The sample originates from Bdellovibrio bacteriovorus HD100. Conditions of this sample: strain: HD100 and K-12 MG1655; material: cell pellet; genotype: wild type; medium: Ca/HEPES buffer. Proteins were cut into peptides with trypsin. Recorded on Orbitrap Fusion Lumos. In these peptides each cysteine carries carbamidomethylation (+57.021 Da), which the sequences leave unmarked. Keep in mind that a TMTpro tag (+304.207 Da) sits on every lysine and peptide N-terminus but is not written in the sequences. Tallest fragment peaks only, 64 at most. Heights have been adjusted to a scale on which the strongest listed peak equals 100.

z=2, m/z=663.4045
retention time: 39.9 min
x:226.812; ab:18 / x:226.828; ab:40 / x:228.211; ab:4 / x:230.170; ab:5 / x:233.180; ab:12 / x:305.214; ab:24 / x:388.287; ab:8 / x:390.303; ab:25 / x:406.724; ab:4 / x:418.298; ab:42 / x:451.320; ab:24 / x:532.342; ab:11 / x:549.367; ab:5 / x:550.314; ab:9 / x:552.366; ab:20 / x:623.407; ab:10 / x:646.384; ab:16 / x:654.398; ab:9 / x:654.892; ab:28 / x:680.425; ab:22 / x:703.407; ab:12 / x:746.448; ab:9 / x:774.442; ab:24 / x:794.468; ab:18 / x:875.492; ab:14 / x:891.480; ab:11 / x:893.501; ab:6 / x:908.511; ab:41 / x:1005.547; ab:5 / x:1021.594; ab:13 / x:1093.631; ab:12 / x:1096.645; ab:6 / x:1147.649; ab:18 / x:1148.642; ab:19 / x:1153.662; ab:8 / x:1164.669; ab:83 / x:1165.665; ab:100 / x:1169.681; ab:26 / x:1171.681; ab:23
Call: INNGATK (0.95)
Theoretical neutral mass: 1324.7960 Da; Share of listed intensity explained: 46%; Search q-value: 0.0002; From protein: CUB domain-containing protein (Bd1247, Q6MNK4); Location: 441-447; Precursor neutral mass: 1324.794 Da
Annotation:
x:226.812; ab:18; annotation:n/a / x:226.828; ab:40; annotation:n/a / x:228.211; ab:4; annotation:n/a / x:230.170; ab:5; annotation:n/a / x:233.180; ab:12; annotation:n/a / x:305.214; ab:24; annotation:intact tag / x:388.287; ab:8; annotation:n/a / x:390.303; ab:25; annotation:a1 / x:406.724; ab:4; annotation:n/a / x:418.298; ab:42; annotation:b1 / x:451.320; ab:24; annotation:y1 / x:532.342; ab:11; annotation:b2 / x:549.367; ab:5; annotation:n/a / x:550.314; ab:9; annotation:n/a / x:552.366; ab:20; annotation:y2 / x:623.407; ab:10; annotation:y3 / x:646.384; ab:16; annotation:b3 / x:654.398; ab:9; annotation:precursor-H2O++ / x:654.892; ab:28; annotation:precursor-NH3++ / x:680.425; ab:22; annotation:y4 / x:703.407; ab:12; annotation:b4 / x:746.448; ab:9; annotation:a5 / x:774.442; ab:24; annotation:b5 / x:794.468; ab:18; annotation:y5 / x:875.492; ab:14; annotation:b6 / x:891.480; ab:11; annotation:y6-NH3 / x:893.501; ab:6; annotation:n/a / x:908.511; ab:41; annotation:y6 / x:1005.547; ab:5; annotation:n/a / x:1021.594; ab:13; annotation:n/a / x:1093.631; ab:12; annotation:n/a / x:1096.645; ab:6; annotation:n/a / x:1147.649; ab:18; annotation:n/a / x:1148.642; ab:19; annotation:n/a / x:1153.662; ab:8; annotation:n/a / x:1164.669; ab:83; annotation:n/a / x:1165.665; ab:100; annotation:n/a / x:1169.681; ab:26; annotation:n/a / x:1171.681; ab:23; annotation:n/a